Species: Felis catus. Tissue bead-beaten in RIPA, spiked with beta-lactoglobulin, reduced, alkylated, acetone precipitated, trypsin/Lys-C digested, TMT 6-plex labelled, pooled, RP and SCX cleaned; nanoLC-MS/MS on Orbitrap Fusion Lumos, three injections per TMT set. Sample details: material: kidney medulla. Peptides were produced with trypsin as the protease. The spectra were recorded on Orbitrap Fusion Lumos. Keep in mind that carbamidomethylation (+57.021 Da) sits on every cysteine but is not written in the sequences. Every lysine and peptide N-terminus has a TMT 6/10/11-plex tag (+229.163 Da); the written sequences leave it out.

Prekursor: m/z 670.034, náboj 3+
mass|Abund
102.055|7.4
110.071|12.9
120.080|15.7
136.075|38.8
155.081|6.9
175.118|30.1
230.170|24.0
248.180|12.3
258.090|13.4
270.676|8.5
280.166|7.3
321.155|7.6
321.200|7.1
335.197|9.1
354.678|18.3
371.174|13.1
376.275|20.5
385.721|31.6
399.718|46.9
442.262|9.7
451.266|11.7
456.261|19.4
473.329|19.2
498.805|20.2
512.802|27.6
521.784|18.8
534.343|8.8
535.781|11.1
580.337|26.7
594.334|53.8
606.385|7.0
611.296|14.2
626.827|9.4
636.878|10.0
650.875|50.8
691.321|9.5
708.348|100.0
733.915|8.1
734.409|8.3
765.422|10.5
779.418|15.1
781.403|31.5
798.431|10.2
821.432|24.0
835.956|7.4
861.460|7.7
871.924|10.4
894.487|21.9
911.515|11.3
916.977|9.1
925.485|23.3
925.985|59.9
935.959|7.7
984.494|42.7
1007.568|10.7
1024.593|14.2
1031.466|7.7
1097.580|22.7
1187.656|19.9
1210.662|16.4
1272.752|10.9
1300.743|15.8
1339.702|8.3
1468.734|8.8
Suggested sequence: GPREEIIYLPCIYR (0.99)
PTMs: only the fixed ones
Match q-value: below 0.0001
Organism: Felis catus
Stretches of unproven order: P2-R3
Peak identities: y1 (175.118); y3 (451.266); y4 (611.296); y5 (708.348); y5^2 (354.678); y6 (821.432); y7 (984.494); y8 (1097.580); y9 (1210.662); y10 (1339.702); y13^2 (861.460); b3^2 (270.676); b4^2 (335.197); b5 (798.431); b5^2 (399.718); b6 (911.515); b6^2 (456.261); b7 (1024.593); b7^2 (512.802); b8 (1187.656); b8^2 (594.334); b9 (1300.743); b9^2 (650.875); b11^2 (779.418); b12^2 (835.956); y2-17 (321.155); y5-17 (691.321); b5-17 (781.403); b6-17 (894.487); b7-17 (1007.568); a9 (1272.752); internal-PC (258.090); internal-LPC (371.174); imm E (102.055); imm Y (136.075); whole tag (230.170)